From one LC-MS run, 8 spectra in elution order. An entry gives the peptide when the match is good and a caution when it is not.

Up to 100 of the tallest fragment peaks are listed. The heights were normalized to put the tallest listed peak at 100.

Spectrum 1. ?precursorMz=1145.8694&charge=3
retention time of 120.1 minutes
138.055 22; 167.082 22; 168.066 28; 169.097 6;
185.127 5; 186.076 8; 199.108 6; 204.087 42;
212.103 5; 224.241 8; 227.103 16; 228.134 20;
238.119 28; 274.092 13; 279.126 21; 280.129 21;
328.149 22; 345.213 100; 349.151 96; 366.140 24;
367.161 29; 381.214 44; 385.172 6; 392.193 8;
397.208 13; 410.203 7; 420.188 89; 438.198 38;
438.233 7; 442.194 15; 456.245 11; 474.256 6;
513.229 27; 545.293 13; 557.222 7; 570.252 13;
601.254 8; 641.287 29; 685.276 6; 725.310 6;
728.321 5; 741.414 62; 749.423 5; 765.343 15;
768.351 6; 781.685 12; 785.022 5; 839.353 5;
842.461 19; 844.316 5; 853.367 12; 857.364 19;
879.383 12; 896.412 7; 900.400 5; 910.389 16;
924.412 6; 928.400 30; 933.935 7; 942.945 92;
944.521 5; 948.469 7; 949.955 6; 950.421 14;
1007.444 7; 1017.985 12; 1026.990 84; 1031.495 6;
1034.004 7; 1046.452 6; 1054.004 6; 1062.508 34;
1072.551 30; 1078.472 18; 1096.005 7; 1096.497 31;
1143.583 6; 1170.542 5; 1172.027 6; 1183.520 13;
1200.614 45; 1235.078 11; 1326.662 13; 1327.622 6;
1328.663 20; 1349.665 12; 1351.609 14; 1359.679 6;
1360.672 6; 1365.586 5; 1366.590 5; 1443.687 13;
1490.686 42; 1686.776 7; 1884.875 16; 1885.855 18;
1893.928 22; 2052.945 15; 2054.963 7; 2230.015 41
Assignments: y(3) 345.213 | y(4) 474.256 | y(5) 545.293 | y(7) 741.414 | y(8) 842.461 | y(10) 1072.551 | y(11) 1143.583 | y(12) 1200.614 | y(14) 1328.663 | y(15) 1443.687 | y(18) 1686.776 | y(20) 1884.875 | y(20)++ 942.945 | y(22)++ 1026.990 | y(23)++ 1062.508 | y(25)++ 1170.542 | y(33)++ 1490.686 | b(4) 385.172 | b(13) 1096.497 | b(14) 1183.520 | y(4)-H2O 456.245 | y(20)-H2O++ 933.935 | y(22)-H2O++ 1017.985 | y(23)-NH3++ 1054.004 | b(3)-H2O 280.129 | b(4)-H2O 367.161 | b(5)-H2O 438.198 | b(8)-H2O 765.343 | b(10)-H2O 879.383 | b(11)-H2O 950.421 | b(12)-H2O 1007.444 | b(13)-H2O 1078.472 | b(16)-H2O 1365.586 | internal AP 169.097 | internal PT 199.108 | internal PE 227.103 | internal PET 328.149 | internal PVAE 397.208 | internal PETGG 442.194 | internal PETGGA 513.229 | internal PTGGED 557.222 | b(16)-H2O iso1 1366.590
Proposed peptide: Q(+0.98)APSAPETGGAGASEAPAPTGGEDGAGAETTPVAEPTK, fairly confident
PTMs: deamidation on Q1; Calculated monoisotopic mass: 3434.5597 Da; Residues the ladder does not order: Q1-S4, P6-A13, P17-A18, P19-T20, G21-E23, G25-A26, E29-T30, P32-V33, P36-K38

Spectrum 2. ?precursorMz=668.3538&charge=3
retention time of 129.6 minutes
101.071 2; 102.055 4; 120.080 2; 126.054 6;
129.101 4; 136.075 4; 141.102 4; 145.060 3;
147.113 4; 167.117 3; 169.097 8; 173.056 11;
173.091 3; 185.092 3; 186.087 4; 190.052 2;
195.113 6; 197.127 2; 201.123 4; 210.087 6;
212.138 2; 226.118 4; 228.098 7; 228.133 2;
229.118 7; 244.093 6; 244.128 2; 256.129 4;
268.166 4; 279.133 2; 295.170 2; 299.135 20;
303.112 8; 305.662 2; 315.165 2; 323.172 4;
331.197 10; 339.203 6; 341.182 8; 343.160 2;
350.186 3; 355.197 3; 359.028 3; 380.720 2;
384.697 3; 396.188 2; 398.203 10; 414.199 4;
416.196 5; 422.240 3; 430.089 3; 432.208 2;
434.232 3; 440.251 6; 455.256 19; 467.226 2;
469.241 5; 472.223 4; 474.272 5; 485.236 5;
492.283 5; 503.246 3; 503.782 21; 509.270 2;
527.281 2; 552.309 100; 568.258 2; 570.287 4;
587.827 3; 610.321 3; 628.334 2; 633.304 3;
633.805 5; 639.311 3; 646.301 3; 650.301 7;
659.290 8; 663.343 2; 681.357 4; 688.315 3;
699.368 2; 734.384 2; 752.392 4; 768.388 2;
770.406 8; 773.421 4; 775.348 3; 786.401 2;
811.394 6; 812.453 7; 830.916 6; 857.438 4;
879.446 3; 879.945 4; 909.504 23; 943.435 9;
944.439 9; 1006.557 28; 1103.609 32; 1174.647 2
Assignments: y(1) 147.113 | y(3) 331.197 | y(8) 812.453 | y(9) 909.504 | y(9)++ 455.256 | y(10) 1006.557 | y(10)++ 503.782 | y(11) 1103.609 | y(11)++ 552.309 | y(12) 1174.647 | y(12)++ 587.827 | b(2) 228.098 | b(3) 299.135 | b(4) 398.203 | b(5) 469.241 | b(6) 570.287 | y(1)-H2O 129.101 | b(2)-H2O 210.087 | b(7)-H2O 639.311 | b(9)-H2O 811.394 | internal PA-CO 141.102 | internal PP-CO 167.117 | internal PA 169.097 | internal AT 173.091 | internal PS 185.092 | internal PP 195.113 | internal TAA-H2O 226.118 | internal TAA 244.128 | internal PAV 268.166 | internal PAVA 339.203 | internal TAAP 341.182 | internal PAVAT 440.251 | internal PAVATS 527.281
Proposed peptide: (+43.01)-SPAVATSTAAPPPPSSPLPSK, confident
PTMs: carbamylation on the N-terminus; Calculated monoisotopic mass: 2002.0371 Da; Residues the ladder does not order: S1-P2, S7-A9, P14-L18, P19-S20

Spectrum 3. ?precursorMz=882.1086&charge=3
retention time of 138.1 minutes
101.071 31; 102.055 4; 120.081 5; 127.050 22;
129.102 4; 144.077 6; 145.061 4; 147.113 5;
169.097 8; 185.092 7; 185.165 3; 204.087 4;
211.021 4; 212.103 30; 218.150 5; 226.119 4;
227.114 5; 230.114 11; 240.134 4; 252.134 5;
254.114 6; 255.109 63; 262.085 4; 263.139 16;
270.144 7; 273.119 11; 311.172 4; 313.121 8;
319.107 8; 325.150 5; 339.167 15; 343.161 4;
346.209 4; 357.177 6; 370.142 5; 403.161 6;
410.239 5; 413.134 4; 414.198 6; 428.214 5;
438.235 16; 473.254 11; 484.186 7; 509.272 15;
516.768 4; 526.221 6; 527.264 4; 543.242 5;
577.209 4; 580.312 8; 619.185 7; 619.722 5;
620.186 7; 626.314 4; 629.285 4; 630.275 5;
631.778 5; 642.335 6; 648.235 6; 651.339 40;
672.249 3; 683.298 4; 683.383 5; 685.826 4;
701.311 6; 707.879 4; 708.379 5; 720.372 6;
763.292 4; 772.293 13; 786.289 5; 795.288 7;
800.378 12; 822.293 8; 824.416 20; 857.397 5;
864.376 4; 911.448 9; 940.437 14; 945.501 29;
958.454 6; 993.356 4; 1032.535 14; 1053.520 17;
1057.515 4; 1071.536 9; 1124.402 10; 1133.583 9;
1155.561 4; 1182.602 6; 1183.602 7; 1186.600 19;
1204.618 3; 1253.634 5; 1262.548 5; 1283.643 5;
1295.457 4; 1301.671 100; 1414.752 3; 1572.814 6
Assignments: y(1) 147.113 | y(2) 218.150 | y(3) 346.209 | y(9) 945.501 | y(9)++ 473.254 | y(10) 1032.535 | y(10)++ 516.768 | y(11) 1133.583 | y(12) 1204.618 | y(13) 1301.671 | y(13)++ 651.339 | y(14) 1414.752 | y(14)++ 707.879 | y(16) 1572.814 | y(25)++ 1186.600 | b(1) 145.061 | b(2) 273.119 | y(1)-H2O 129.102 | y(13)-H2O++ 642.335 | b(2)-H2O 255.109 | b(5)-H2O 526.221 | b(7)-NH3 683.298 | internal PAT-H2O 252.134 | internal PAT 270.144 | internal PATS 357.177 | internal TSPQ 414.198 | internal PSSGV 428.214 | internal PSSGVD 543.242 | imm. Q 101.071 | y(14)++ iso1 708.379
Proposed peptide: (+43.01)-TQPSSGVDSAVGTLPATSPQSTSVQAK, fairly confident
PTMs: carbamylation on the N-terminus; Calculated monoisotopic mass: 2643.2988 Da; Residues the ladder does not order: P3-V11, G12-T13, P19-V24

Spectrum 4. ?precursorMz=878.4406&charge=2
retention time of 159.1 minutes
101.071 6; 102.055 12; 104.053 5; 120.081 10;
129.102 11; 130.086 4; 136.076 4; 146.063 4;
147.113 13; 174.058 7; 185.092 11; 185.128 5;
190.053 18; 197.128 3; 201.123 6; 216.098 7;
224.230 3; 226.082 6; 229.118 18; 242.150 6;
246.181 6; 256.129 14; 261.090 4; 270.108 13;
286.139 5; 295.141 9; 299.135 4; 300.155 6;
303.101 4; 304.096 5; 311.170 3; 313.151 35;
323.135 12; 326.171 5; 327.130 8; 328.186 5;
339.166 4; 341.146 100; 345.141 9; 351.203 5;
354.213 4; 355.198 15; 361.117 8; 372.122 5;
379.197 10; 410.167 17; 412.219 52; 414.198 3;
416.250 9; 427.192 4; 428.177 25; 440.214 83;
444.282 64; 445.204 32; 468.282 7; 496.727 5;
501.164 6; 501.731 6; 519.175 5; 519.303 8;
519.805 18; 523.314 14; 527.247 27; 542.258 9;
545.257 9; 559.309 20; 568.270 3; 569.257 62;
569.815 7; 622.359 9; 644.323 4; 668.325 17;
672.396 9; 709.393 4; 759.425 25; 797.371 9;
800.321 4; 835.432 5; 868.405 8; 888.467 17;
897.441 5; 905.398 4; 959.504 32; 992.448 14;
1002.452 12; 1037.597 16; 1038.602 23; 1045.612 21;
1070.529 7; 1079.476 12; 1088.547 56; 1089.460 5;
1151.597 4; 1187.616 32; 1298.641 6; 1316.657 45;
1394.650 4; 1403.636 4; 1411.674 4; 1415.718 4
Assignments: y(1) 147.113 | y(2) 246.181 | y(4) 444.282 | y(5) 559.309 | y(6) 672.396 | y(7) 759.425 | y(8) 888.467 | y(9) 959.504 | y(10) 1088.547 | y(11) 1187.616 | y(12) 1316.657 | y(13) 1415.718 | b(3) 270.108 | b(4) 341.146 | b(5) 440.214 | b(6) 569.257 | b(7) 668.325 | b(8) 797.371 | b(9) 868.405 | y(1)-H2O 129.102 | y(1)-NH3 130.086 | y(10)-H2O 1070.529 | y(12)-H2O 1298.641 | b(4)-H2O 323.135 | a(4) 313.151 | a(5) 412.219 | internal SL 201.123 | internal VE 229.118 | internal AVE 300.155 | internal LDP 326.171 | internal VEV 328.186 | imm. Q 101.071 | imm. E 102.055
Proposed peptide: (-17.03)-QGTAVEVEAESLDPTVK, confident
PTMs: cyclisation to pyroglutamate on the N-terminus; Calculated monoisotopic mass: 1754.8574 Da; Residues the ladder does not order: Q1-T3, P14-T15

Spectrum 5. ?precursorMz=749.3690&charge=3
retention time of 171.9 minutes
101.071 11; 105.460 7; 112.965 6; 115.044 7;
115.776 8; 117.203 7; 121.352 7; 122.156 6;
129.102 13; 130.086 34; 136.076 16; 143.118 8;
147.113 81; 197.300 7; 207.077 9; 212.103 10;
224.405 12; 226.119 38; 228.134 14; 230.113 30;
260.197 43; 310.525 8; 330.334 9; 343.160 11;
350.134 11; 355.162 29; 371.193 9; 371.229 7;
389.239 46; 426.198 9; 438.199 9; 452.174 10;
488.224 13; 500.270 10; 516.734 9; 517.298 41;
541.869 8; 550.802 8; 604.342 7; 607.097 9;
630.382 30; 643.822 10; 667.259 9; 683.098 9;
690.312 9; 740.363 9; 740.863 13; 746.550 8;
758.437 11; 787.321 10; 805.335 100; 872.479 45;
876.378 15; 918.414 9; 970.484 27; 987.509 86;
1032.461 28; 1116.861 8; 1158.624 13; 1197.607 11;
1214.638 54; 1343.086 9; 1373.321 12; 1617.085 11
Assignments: y(1) 147.113 | y(2) 260.197 | y(3) 389.239 | y(4) 517.298 | y(5) 630.382 | y(6) 758.437 | y(7) 872.479 | y(8) 987.509 | y(9)++ 550.802 | y(11) 1214.638 | b(2) 212.103 | b(9) 1032.461 | y(1)-H2O 129.102 | y(1)-NH3 130.086 | y(3)-H2O 371.229 | y(4)-NH3 500.270 | y(8)-NH3 970.484 | y(11)-NH3 1197.607 | b(4)-NH3 452.174 | b(7)-NH3 787.321 | internal PQ 226.119 | internal IGG 228.134 | internal LDN 343.160 | internal YAD 350.134 | internal PQE 355.162 | internal IQE 371.193 | internal PQETYA 690.312 | imm. Q 101.071 | imm. Y 136.076
Proposed peptide: (+43.01)-APQETYADIGGLDNQIQEIK, confident
PTMs: carbamylation on the N-terminus; Calculated monoisotopic mass: 2245.0863 Da; Residues the ladder does not order: A1-P2, Q3-I9

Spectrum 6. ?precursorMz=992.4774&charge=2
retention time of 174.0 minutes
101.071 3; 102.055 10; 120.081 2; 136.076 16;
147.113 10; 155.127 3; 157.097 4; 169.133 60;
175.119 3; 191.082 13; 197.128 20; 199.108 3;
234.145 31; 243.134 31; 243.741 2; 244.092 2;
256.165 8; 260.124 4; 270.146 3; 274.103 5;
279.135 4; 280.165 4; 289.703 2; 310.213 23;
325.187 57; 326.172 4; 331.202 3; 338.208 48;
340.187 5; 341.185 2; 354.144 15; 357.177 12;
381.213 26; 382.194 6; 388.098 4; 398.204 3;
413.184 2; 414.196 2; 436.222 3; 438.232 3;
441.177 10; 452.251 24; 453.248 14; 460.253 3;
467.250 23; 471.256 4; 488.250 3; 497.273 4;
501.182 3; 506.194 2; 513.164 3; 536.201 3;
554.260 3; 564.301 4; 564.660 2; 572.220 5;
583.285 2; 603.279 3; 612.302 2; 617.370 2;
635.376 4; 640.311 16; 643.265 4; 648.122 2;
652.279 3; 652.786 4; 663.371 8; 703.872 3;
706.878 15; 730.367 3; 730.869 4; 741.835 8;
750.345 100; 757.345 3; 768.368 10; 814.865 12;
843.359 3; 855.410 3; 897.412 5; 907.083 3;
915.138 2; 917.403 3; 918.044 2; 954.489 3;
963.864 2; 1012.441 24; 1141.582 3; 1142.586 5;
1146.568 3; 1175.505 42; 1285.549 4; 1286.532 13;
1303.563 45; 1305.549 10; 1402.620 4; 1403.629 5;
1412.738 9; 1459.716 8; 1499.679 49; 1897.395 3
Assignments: y(1) 147.113 | y(2) 234.145 | y(3) 381.213 | y(4) 452.251 | y(5) 583.285 | y(6) 640.311 | y(7) 768.368 | y(8) 897.412 | y(9) 1012.441 | y(10) 1175.505 | y(11) 1303.563 | y(11)++ 652.279 | y(12) 1402.620 | y(13) 1499.679 | y(13)++ 750.345 | y(14)++ 814.865 | b(2) 243.134 | y(11)-H2O 1285.549 | y(11)-NH3 1286.532 | y(13)-NH3++ 741.835 | b(3)-H2O 338.208 | b(4)-H2O 467.250 | b(5)-H2O 564.301 | b(6)-H2O 663.371 | b(8)-H2O 954.489 | a(1) 102.055 | internal PV-CO 169.133 | internal PV 197.128 | internal PVQ 325.187 | internal EPV 326.172 | internal IEP 340.187 | internal PVQY 488.250 | internal QYDE 536.201 | internal PVQYD 603.279 | imm. Q 101.071 | imm. F 120.081 | imm. Y 136.076 | y(12) iso1 1403.629
Proposed peptide: Q(+0.98)LIEPVQYDEQGMAFSK, confident
PTMs: deamidation on Q1; Calculated monoisotopic mass: 1982.9295 Da; Residues the ladder does not order: Q1-L2

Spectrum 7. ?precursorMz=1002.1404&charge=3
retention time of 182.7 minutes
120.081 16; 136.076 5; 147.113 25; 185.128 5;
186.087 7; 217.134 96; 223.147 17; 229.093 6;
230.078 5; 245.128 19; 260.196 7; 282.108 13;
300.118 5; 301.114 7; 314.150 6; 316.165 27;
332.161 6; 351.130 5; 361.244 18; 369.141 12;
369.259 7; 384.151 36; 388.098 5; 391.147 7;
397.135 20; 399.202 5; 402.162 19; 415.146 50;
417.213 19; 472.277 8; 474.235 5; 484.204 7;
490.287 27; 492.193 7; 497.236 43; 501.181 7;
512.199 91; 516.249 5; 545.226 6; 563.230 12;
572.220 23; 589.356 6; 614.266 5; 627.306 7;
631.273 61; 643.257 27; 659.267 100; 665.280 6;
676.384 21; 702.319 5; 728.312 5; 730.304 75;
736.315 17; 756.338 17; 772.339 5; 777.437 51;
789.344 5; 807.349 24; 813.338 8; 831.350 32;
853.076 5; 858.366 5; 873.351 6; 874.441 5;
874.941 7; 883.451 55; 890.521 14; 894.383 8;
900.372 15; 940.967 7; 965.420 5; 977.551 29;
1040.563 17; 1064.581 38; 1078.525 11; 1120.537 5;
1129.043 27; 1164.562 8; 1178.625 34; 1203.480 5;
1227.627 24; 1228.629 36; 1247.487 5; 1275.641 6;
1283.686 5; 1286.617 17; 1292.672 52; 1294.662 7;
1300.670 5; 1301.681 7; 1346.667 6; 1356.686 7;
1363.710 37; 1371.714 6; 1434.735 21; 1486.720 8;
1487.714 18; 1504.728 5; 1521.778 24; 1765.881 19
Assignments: y(1) 147.113 | y(2) 260.196 | y(3) 361.244 | y(4) 490.287 | y(5) 589.356 | y(6) 676.384 | y(7) 777.437 | y(8) 890.521 | y(9) 977.551 | y(10) 1064.581 | y(11) 1178.625 | y(12) 1292.672 | y(13) 1363.710 | y(14) 1434.735 | y(15) 1521.778 | y(17) 1765.881 | y(17)++ 883.451 | y(18)++ 940.967 | y(21)++ 1078.525 | y(22)++ 1129.043 | y(23)++ 1164.562 | y(25)++ 1286.617 | y(4)-H2O 472.277 | y(12)-NH3 1275.641 | y(13)-NH3 1346.667 | y(17)-H2O++ 874.441 | y(17)-NH3++ 874.941 | y(22)-NH3++ 1120.537 | b(3)-NH3 300.118 | b(4)-NH3 415.146 | b(5)-NH3 512.199 | b(6)-NH3 659.267 | b(7)-NH3 730.304 | b(8)-NH3 831.350 | internal AN 186.087 | internal PF-CO 217.134 | internal NN 229.093 | internal PF 245.128 | internal PFS-H2O 314.150 | internal PFA 316.165 | internal PFS 332.161 | internal SSTD 391.147 | internal PFAT 417.213 | internal PFSAA 474.235 | imm. F 120.081
Proposed peptide: QSTDPFATSSTDPFSAANNSSITSVETLK at M+1, leaning / Q(+0.98)STDPFATSSTDPFSAANNSSITSVETLK, doubtful
Deamidation and a 13C precursor both add about 1 Da.

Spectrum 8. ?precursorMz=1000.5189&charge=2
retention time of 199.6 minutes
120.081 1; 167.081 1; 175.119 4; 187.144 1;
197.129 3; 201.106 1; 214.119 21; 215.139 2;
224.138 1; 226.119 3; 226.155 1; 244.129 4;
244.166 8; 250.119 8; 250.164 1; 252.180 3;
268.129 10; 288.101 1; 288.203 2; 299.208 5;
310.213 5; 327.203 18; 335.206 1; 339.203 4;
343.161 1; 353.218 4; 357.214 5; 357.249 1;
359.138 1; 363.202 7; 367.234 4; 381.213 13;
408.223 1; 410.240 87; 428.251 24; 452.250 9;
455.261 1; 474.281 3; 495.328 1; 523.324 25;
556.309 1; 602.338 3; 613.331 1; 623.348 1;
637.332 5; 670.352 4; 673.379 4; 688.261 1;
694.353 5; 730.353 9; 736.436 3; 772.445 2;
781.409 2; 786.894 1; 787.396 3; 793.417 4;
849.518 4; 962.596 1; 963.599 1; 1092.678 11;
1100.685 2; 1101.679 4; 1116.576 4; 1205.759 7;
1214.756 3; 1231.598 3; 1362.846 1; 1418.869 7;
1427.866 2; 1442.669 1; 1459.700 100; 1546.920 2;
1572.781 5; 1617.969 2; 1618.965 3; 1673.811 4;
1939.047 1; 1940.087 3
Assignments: y(1) 175.119 | y(2) 288.203 | y(3) 474.281 | y(4) 602.338 | y(5) 673.379 | y(6) 772.445 | y(9) 1116.576 | y(10) 1231.598 | y(12) 1459.700 | y(12)++ 730.353 | y(13) 1572.781 | y(13)++ 786.894 | b(2) 214.119 | b(3) 327.203 | b(4) 428.251 | y(12)-NH3 1442.669 | b(4)-H2O 410.240 | b(5)-H2O 523.324 | a(3) 299.208 | internal LT-CO 187.144 | internal LT-H2O 197.129 | internal LT 215.139 | internal PMDNTE 688.261
Proposed peptide: (+43.01)-GLLTIPMDNTEVAQWLR, confident
PTMs: carbamylation on the N-terminus; Calculated monoisotopic mass: 1999.0197 Da; Residues the ladder does not order: G1-L2, P6-M7, N9-E11

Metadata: The sample comes from Homo sapiens. Recorded for this sample: material: cells; strain: 143B.TK- and its rho0 derivative (mixed); method: SILAC labelling, Q Exactive; silac mix: rho0 cells versus parental 143B.TK- cells. The proteins underwent trypsin digestion. Fragmentation mode: HCD.